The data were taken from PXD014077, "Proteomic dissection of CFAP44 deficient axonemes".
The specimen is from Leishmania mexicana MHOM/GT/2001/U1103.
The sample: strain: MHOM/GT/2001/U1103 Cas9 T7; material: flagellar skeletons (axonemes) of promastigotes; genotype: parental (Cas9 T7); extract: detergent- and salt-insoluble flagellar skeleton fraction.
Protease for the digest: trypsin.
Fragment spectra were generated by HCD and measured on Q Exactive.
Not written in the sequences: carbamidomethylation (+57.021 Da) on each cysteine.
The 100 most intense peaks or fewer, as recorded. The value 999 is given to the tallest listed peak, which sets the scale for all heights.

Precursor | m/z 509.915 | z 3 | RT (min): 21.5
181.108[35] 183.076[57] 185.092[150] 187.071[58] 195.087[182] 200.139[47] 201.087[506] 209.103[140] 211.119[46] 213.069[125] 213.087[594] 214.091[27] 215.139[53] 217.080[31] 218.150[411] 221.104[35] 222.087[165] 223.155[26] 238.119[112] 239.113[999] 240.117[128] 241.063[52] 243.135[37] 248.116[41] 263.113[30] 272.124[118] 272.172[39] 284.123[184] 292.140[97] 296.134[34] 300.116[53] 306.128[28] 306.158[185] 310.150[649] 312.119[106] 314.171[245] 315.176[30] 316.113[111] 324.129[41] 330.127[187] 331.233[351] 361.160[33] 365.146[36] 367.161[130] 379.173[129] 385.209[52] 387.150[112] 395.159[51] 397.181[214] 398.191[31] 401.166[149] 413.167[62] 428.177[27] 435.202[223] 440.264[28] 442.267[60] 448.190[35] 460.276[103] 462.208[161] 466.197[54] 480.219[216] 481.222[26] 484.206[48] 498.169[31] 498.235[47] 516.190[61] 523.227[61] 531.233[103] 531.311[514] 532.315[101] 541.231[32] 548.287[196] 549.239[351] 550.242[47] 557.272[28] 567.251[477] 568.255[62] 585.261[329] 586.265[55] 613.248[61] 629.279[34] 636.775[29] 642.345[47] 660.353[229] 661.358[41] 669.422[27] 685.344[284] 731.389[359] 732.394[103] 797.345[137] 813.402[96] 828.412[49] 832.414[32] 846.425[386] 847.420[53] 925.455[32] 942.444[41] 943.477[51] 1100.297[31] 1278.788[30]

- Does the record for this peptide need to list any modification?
  No reportable modification.

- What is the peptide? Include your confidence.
  THASTSPDAEAELAK (confidence 99%)

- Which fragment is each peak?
  y2 218.150 | y3 331.233 | y4 460.276 | y5 531.311 | y6 660.353 | y7 731.389 | y8 846.425 | y9 943.477 | b2 239.113 | b3 310.150 | b4 397.181 | b5 498.235 | b6 585.261 | b8 797.345 | y2-H2O 200.139 | y4-H2O 442.267 | y6-H2O 642.345 | y8-H2O 828.412 | y9-H2O 925.455 | y11-H2O^2 557.272 | b2-H2O 221.104 | b3-H2O 292.140 | b4-H2O 379.173 | b5-H2O 480.219 | b6-H2O 567.251 | a2 211.119 | internal-HA-CO 181.108 | internal-AE-H2O 183.076 | internal-SP 185.092 | internal-DA 187.071 | internal-AE 201.087 | internal-HA 209.103 | internal-PD 213.087 | internal-EL-CO 215.139 | internal-EL 243.135 | internal-AEA 272.124 | internal-PDA 284.123 | internal-HAS 296.134 | internal-SPD 300.116 | internal-EAE-H2O 312.119 | internal-AEL 314.171 | internal-DAE 316.113 | internal-EAE 330.127 | internal-AELA 385.209 | internal-DAEA 387.150 | internal-TSPD 401.166 | internal-PDAE 413.167 | internal-PDAEA 484.206 | internal-PDAEAE 613.248 | internal-PD isotope 214.091 | b2 isotope 240.117 | internal-AEL isotope 315.176 | b5-H2O isotope 481.222 | y5 isotope 532.315 | b6-H2O isotope 568.255 | b6 isotope 586.265 | y6 isotope 661.358 | y7 isotope 732.394
Another precursor seems to contribute: CPGGTDEQHIEMR/3 at m/z 510.55, with y2 306.158 | y3 435.202 | y4 548.287 | y5 685.344 | y6 813.402 | y7 942.444